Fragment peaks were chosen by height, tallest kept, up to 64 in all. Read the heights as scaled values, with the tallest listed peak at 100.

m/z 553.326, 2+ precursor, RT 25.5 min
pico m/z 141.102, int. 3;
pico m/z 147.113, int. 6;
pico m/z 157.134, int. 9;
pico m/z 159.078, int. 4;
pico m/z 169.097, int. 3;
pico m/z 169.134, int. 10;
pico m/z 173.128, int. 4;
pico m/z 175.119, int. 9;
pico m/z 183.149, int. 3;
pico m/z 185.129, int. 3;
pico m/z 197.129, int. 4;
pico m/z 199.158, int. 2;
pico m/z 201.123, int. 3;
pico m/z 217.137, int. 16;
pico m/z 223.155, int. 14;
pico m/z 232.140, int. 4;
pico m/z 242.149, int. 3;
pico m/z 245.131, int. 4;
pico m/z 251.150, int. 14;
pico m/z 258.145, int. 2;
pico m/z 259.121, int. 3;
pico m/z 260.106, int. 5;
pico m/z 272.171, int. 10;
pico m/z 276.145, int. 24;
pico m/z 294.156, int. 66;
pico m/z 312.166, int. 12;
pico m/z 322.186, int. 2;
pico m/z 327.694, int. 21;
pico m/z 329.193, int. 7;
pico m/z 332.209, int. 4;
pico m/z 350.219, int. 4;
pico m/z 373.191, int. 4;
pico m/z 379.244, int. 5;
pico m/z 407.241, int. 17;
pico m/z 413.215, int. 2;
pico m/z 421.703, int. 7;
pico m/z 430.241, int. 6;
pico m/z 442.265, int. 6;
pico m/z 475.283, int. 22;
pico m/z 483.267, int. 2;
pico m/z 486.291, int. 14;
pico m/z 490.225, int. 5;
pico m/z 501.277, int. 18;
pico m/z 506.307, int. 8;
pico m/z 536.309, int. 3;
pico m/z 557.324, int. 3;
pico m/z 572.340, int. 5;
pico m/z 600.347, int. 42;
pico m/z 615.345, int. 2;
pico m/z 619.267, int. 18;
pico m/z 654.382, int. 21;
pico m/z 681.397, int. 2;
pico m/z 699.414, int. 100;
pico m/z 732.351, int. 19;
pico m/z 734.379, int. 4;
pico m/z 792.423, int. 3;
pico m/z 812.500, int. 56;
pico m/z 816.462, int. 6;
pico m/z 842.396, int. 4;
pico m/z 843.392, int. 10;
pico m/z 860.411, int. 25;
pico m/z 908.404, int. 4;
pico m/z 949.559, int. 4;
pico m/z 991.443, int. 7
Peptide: GVHIVVATPGR
Probability: 99%
PTMs: none
Formula: C49H84N16O13
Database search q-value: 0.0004
Neutral mass: 1104.637 Da
Peak labels:
- 175.12: y1
- 223.16: internal HI-CO
- 232.14: y2
- 251.15: internal HI
- 276.15: b3-H2O
- 294.16: b3
- 312.17: y3-NH3
- 329.19: y3
- 350.22: internal VHI
- 379.24: a4
- 407.24: b4
- 413.22: y4-NH3
- 430.24: y4
- 475.28: y9^2+
- 483.27: y5-H2O
- 501.28: y5
- 506.31: b5
- 600.35: y6
- 699.41: y7
- 812.50: y8
- 949.56: y9

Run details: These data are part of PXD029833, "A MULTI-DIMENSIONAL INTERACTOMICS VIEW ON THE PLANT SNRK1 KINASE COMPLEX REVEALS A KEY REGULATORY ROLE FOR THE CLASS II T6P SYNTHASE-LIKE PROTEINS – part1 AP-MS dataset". The sample was sourced from Arabidopsis thaliana. Protease for the digest: trypsin.